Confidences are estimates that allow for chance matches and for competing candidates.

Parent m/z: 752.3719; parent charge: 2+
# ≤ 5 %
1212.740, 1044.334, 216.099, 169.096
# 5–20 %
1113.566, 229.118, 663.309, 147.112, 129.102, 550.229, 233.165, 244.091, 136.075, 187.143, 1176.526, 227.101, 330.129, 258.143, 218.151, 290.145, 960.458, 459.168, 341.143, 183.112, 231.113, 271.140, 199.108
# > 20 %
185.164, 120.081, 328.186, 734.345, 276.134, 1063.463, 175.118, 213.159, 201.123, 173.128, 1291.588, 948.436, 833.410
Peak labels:
175.118: y1+
185.164: a2+
201.123: int LD-CO
213.159: b2+
229.118: int LD
290.145: y2+
328.186: b3+
330.129: int DDV
459.168: int DIDD
550.229: y4+
663.309: y5+
734.345: y6+
833.410: y7+
948.436: y8+
1063.463: y9+
1291.588: y11+
Top hit: VLDIDDVALMEDR, 0.99
Modifications: none
Elemental formula: C63H106N16O24S
Calculated monoisotopic mass: 1502.7287 Da
Mass error: +0.4 ppm
Matched intensity: 59%
Cleavages seen: 10 of 12
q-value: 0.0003
Precursor neutral mass: 1502.729 Da
Order not fixed by the main ion series: V1-L2, M10-E11

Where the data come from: For digestion, trypsin was used. MS/MS acquired on Q Exactive. Fragment peaks have been charge-reduced to 1+ wherever their charge could be determined.